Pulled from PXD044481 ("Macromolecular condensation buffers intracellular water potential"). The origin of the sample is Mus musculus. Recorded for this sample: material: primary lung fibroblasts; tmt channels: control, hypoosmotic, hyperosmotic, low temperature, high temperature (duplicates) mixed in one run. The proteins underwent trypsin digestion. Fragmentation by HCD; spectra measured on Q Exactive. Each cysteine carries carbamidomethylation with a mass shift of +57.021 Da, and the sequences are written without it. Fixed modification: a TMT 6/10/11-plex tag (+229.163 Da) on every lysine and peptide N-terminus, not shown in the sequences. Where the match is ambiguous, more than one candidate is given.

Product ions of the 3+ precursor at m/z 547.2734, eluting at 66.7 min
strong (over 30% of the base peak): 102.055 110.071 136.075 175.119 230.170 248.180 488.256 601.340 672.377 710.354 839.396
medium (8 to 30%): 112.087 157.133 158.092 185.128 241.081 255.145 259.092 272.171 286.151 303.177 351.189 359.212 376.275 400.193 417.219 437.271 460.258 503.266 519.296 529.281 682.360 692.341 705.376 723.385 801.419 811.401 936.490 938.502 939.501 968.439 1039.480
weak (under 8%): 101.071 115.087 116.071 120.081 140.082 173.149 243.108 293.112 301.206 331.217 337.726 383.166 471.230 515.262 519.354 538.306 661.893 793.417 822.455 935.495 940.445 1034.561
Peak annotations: 136.075: immonium Y, 488.256: y4, 102.055: immonium E, 230.170: whole tag, 839.396: b5, 710.354: b4, 175.119: y1, 601.340: y5, 672.377: y6, 417.219: y3, 968.439: b6, 529.281: b3-H2O, 682.360: a4, 801.419: y7, 460.258: b2, 241.081: int(EE-H2O), 359.212: b1, 157.133: int(AL-CO), 286.151: y2-NH3, 811.401: a5, 519.296: a3, 400.193: y3-NH3, 1039.480: b7, 259.092: int(EE), 158.092: y1-NH3, 692.341: b4-H2O, 185.128: int(AL), 303.177: y2, 112.087: immonium R-NH3, 471.230: y4-NH3, 101.071: immonium Q, 293.112: int(YE), 243.108: int(NQ), 331.217: a1, 940.445: a6
Match: ETSYEEALANQR
ID confidence: 99%
Modifications: only the fixed ones
Molecular formula: C66[13C]4H111N18[15N]O26
Theoretical neutral mass: 1638.8052 Da
Precursor mass error: -4.2 ppm
Explained intensity: 74%
Cleavages seen: 10 of 11
From protein: Ribosome-binding protein 1 (Rrbp1, Q99PL5)
Organism: Mus musculus
Precursor neutral mass: 1638.798 Da
Residues whose order the peaks leave open: S3-Y4